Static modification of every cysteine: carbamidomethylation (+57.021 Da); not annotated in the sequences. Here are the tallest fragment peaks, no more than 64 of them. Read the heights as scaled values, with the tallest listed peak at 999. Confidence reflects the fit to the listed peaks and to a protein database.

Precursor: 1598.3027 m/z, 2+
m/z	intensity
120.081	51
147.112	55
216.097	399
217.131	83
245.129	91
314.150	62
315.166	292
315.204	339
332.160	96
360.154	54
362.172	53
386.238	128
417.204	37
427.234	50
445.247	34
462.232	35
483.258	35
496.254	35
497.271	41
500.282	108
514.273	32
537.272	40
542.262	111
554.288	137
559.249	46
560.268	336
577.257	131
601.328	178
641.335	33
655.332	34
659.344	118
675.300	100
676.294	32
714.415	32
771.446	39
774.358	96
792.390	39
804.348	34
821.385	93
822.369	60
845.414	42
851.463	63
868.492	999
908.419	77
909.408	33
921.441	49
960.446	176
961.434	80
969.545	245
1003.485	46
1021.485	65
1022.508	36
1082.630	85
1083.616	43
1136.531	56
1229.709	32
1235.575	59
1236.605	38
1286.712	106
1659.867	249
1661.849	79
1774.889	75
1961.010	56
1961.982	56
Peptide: TNVFDPFSLDVWDPFEGFLTPGLTNAPAK (prob. 90%)
Calculated mass: 3194.5601 Da; Share of listed intensity explained: 77%; Bond coverage: 23 of 28; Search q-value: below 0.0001; Order taken from the database: T1-N2, P6-F7, P14-E16, P27-A28
Peaks accounted for: 120.08: imm F; 147.11: y1; 216.10: b2; 217.13: int. PF-CO; 245.13: int. PF; 314.15: int. PFS-H2O; 315.17: b3; 315.20: y3; 332.16: int. PFS; 360.15: int. FDP; 362.17: int. VFD; 386.24: y4; 445.25: int. PFSL; 462.23: b4; 483.26: y5-NH3; 500.28: y5; 559.25: b5-H2O; 560.27: int. PFSLD; 577.26: b5; 601.33: y6; 659.34: int. PFSLDV; 714.42: y7; 771.45: y8; 804.35: b7-NH3; 821.39: b7; 851.46: y9-NH3; 868.49: y9; 908.42: b8; 969.55: y10; 1003.49: b9-H2O; 1021.49: b9; 1082.63: y11; 1136.53: b10; 1229.71: y12; 1235.58: b11; 1286.71: y13; 1659.87: y16; 1774.89: y17; 1961.01: y18

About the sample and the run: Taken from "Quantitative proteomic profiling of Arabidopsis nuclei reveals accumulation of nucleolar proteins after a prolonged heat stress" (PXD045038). Species: Arabidopsis thaliana. Experimental condition: strain: Col-0; material: seedling nuclei; time: 15-day-old seedlings; medium: MS medium with 1% sucrose; extract: nuclear protein extract. The peptides result from digestion with trypsin. Measurements were performed with Q Exactive Plus as the instrument.